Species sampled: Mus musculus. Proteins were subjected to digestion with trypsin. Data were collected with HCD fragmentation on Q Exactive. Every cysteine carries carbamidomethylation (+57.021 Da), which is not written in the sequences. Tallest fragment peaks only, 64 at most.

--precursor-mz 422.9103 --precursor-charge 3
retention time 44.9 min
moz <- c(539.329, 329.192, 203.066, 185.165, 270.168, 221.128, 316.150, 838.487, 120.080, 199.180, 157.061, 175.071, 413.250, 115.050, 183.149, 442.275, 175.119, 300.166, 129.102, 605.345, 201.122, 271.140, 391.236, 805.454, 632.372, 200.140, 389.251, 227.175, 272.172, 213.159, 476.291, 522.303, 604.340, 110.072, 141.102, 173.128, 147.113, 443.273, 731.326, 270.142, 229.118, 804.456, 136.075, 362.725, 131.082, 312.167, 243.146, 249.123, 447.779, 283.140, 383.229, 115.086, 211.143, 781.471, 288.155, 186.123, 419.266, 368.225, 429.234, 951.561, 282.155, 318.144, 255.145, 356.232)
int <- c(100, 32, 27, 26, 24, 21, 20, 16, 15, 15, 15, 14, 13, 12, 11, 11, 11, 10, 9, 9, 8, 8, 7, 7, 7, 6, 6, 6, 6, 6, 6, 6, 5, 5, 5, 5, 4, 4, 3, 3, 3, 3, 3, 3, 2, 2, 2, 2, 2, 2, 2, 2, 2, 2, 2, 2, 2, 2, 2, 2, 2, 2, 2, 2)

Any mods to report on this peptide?
Yes, the peptide carries a diglycine remnant of ubiquitin on K6.

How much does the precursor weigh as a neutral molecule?
It is 1265.709 Da, since (m/z − 1.00728) × 3 gives that value.

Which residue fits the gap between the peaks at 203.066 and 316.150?
The step is 113.084; leucine or isoleucine (L/I) has residue mass 113.084 and matches it.

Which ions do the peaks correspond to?
mz,ion
175.119,y1 +R
272.172,y2 +P
329.192,y3 +G
442.275,y4 +L
539.329,y5 +P
270.168,y5++
781.471,y6 +K[GG]
391.236,y6++
838.487,y7 +G
476.291,y8++ +L
203.066,b2 +SD
316.150,b3 +L
429.234,b4 +L
255.145,y2-NH3
312.167,y3-NH3
522.303,y5-NH3
175.071,a2
288.155,a3
183.149,int. PL-CO
199.180,int. LL-CO
201.122,int. DL-CO
211.143,int. PL
227.175,int. LL
229.118,int. DL
300.166,int. GK[GG]
413.250,int. LGK[GG]

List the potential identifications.
  SDLLGK[GG]PLGPR: almost certain, 99%

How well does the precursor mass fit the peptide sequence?
theoretical_mz=422.9103; error=-0.1 ppm.

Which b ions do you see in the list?
b2, b3 and b4.

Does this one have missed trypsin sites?
No missed cleavages.

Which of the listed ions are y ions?
y1, y2, y3, y4, y5, y6, y7 and y8.